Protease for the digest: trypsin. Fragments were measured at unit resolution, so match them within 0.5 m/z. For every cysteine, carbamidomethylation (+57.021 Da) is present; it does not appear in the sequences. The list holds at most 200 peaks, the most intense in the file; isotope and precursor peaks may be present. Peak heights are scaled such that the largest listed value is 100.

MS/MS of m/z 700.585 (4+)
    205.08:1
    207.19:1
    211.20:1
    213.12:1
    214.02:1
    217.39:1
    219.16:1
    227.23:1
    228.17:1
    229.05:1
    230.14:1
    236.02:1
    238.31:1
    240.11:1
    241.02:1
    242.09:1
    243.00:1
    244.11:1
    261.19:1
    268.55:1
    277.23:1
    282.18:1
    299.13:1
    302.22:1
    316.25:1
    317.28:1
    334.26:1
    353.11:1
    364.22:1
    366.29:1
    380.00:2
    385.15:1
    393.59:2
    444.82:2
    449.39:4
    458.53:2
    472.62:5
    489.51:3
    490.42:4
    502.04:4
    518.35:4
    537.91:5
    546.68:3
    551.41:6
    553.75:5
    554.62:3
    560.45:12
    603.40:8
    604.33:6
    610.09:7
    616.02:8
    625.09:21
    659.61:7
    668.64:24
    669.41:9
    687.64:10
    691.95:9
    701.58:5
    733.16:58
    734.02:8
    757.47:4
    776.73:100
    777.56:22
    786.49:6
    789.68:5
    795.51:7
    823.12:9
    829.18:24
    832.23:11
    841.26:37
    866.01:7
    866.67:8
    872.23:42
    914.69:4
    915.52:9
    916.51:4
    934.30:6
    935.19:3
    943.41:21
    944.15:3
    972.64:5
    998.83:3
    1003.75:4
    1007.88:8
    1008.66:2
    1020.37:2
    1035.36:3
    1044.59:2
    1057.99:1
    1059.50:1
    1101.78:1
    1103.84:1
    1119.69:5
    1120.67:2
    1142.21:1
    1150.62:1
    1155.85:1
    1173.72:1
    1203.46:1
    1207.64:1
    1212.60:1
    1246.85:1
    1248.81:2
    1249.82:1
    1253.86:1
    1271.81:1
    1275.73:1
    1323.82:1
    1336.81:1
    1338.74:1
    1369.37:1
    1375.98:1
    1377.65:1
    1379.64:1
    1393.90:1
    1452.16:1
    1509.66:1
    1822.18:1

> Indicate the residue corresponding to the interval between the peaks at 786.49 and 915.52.
Difference 129.03, in line with glutamate (E) (residue mass 129.04).

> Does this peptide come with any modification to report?
Negative.

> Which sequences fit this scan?
GEETNRVEGFESGADDYIVKPFSPR
Assignment confidence: 0.99

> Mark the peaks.
776.73 y14++; 733.16 y13++; 872.23 y23+++; 841.26 y15++; 829.18 y22+++; 668.64 b12++; 943.41 y17++ or y8; 625.09 b11++; 560.45 b10++; 832.23 y15-H2O++; 687.64 b6 or b13-H2O++; 915.52 b8; 616.02 b11-H2O++; 1007.88 y18++; 603.40 y5; 786.49 b7; 972.64 b9; 1119.69 b10; 472.62 y8++; 914.69 y16++; 518.35 y14+++; 916.51 b8 M+1; 1035.36 b19++; 458.53 b8++; 1120.67 b10 M+1

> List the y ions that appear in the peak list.
y5, y8, y13, y14, y15, y16, y18, y22 and y23.

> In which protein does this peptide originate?
Transcriptional regulatory protein SrrA (srrA, Q9L524), residues 83 to 107 (other genes whose proteins hold it: 4).

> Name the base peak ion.
m/z 776.73 represents y14++, namely the last 14 residues (SGADDYIVKPFSPR), charge 2+.